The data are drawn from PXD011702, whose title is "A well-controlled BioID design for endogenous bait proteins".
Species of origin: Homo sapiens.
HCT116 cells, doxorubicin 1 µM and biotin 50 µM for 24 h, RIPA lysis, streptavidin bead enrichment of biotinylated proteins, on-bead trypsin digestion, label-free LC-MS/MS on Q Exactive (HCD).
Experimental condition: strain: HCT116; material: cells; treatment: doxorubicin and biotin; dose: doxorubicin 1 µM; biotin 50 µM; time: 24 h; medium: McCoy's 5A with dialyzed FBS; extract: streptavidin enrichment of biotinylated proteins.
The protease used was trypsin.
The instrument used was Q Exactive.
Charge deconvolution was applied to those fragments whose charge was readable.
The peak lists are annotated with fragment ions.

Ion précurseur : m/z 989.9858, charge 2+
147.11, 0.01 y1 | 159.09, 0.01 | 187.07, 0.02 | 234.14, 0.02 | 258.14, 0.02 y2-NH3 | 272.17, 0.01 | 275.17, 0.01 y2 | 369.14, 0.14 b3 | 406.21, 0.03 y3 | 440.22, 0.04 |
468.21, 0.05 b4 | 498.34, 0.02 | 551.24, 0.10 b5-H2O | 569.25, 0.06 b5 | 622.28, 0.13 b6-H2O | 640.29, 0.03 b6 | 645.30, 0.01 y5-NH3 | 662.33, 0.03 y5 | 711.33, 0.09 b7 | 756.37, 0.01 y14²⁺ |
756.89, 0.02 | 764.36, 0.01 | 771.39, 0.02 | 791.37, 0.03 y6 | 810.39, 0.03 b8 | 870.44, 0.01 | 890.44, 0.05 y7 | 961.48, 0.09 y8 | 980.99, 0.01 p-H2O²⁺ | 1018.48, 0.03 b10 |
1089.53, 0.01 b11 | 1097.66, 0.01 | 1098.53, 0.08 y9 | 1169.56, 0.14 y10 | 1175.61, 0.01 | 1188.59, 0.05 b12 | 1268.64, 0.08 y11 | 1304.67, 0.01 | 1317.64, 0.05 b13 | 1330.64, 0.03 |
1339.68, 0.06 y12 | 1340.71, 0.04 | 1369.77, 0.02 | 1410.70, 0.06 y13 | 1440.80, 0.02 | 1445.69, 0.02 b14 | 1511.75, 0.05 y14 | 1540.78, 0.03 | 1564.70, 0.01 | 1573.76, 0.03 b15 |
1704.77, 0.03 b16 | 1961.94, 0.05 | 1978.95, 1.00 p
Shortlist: {"(-17.03)-QEQVTAAVAHAVEQQMQK": "almost certain, 99%"}
Chemical formula: C83H135N25O29S; Theoretical neutral mass: 1977.9578 Da; Intensity explained: 86%; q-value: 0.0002; Taxon: Homo sapiens